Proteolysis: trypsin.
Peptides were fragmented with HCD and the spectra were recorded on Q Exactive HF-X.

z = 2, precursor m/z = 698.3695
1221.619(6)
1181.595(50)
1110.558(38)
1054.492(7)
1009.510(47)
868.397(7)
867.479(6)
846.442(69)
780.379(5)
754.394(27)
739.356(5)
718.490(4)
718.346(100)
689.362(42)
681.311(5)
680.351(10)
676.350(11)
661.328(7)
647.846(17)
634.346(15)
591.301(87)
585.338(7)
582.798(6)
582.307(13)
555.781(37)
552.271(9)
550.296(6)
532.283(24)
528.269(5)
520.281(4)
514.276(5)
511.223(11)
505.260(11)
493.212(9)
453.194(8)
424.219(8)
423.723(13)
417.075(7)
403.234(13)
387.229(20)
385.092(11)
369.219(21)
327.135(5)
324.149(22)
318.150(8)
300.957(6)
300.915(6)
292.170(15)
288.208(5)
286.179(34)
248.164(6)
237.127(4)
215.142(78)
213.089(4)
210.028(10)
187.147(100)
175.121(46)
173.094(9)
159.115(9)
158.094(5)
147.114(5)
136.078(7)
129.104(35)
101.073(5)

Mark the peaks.
136.078 = immonium Y; 158.094 = y1-NH3; 173.094 = int. AT; 175.121 = y1; 187.147 = a2; 215.142 = b2; 286.179 = b3; 292.170 = int. YK; 369.219 = b4-H2O; 387.229 = b4; 403.234 = y3; 423.723 = y7++; 424.219 = b8-NH3++; 505.260 = y8++; 514.276 = y4-H2O; 532.283 = y4; 550.296 = b5; 555.781 = y9++; 591.301 = y10++; 647.846 = y11++; 661.328 = y5; 689.362 = precursor-H2O++; 718.346 = y6; 846.442 = y7; 1009.510 = y8; 1110.558 = y9; 1181.595 = y10; 1221.619 = b11

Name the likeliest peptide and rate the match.
1) TLATYKGEELDR | 99%